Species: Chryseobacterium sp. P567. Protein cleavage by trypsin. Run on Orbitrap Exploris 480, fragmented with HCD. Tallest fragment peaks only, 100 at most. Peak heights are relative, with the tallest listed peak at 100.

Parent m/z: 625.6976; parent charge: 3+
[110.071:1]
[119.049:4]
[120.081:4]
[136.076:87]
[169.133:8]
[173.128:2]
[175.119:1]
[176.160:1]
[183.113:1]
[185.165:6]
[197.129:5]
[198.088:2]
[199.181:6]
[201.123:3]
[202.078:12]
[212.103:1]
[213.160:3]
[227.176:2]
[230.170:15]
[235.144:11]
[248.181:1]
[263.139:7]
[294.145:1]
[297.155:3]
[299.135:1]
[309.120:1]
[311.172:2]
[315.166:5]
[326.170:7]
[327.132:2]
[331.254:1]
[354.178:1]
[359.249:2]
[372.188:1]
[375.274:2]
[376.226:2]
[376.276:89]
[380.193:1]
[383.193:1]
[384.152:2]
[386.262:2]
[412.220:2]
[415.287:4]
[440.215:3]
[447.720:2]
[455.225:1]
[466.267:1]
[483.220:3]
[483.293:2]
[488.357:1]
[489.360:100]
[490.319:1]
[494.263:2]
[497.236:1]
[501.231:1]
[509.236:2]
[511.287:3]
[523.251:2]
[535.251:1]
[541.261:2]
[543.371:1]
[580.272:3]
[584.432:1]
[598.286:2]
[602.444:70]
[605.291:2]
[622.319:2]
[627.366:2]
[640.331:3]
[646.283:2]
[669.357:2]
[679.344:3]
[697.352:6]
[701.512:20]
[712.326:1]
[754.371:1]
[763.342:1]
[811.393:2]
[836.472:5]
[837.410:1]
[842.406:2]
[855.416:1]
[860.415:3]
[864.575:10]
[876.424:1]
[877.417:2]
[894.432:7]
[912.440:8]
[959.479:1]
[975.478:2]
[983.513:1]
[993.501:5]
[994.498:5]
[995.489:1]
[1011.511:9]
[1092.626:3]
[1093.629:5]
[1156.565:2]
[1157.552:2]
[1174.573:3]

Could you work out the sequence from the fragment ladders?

Precursor: m/z 625.6976; charge: 3+; neutral mass: 1874.071 Da.

y series, C-terminal end first, starting from the mass of water plus a proton (19.018):
y1 376.276: +357.258 = K(+229.16)
y2 489.360: +113.084 = L/I
y3 602.444: +113.084 = L/I
y4 701.512: +99.068 = V
y5 864.575: +163.063 = Y
MH+ - last y ion: 1010.50 = a stretch of undetermined residues

For the b series, read from the N-terminus and start from a proton (1.007):
b2 201.123: +200.116 = a gap that may be L/I + S, or T + V (this step gives no order)
b3 315.166: +114.043 = N
b4 412.220: +97.054 = P
b5 511.287: +99.067 = V
b6 640.331: +129.044 = E
b7 697.352: +57.021 = G
b8 754.371: +57.019 = G
b9 855.416: +101.045 = T
b10 912.440: +57.024 = G
b11 1011.511: +99.071 = V
b12 1174.573: +163.062 = Y

These singly charged ions give only part of the sequence: <200.116>NPVEGGTGVYVLLK(tmt). I and L are not distinguished.

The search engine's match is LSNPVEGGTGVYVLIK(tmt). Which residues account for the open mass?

200.116 Da is LS, whose residues add up to 200.116.
The peptide's calculated mass is 1874.072 Da.

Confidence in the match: 0.99
Peak assignments: {"y1 +K(tmt)": 376.276, "y2 +I": 489.360, "y3 +L": 602.444, "y4 +V": 701.512, "y5 +Y": 864.575, "b2 +LS": 201.123, "b3 +N": 315.166, "b4 +P": 412.220, "b5 +V": 511.287, "b6 +E": 640.331, "b7 +G": 697.352, "b8 +G": 754.371, "b9 +T": 855.416, "b10 +G": 912.440, "b11 +V": 1011.511, "b12 +Y": 1174.573, "y1-NH3": 359.249, "y3-H2O": 584.432, "b2-H2O": 183.113, "b3-H2O": 297.155, "b5-NH3": 494.263, "b6-H2O": 622.319, "b7-H2O": 679.344, "b9-H2O": 837.410, "b10-H2O": 894.432, "b11-H2O": 993.501, "b12-H2O": 1156.565, "b12-NH3": 1157.552, "a2": 173.128, "a5": 483.293, "a7": 669.357, "a11": 983.513, "internal-PV-CO": 169.133, "internal-VL-CO": 185.165, "internal-PV": 197.129, "internal-LI-CO": 199.181, "internal-NP": 212.103, "internal-VL": 213.160, "internal-LI": 227.176, "internal-VY-CO": 235.144, "internal-VY": 263.139, "internal-SNP": 299.135, "internal-NPV": 311.172, "internal-PVE": 326.170, "internal-PVEG": 383.193, "internal-NPVE": 440.215, "internal-PVEGGT": 541.261, "Imm-Y": 136.076, "whole tag": 230.170, "b11-H2O iso1": 994.498}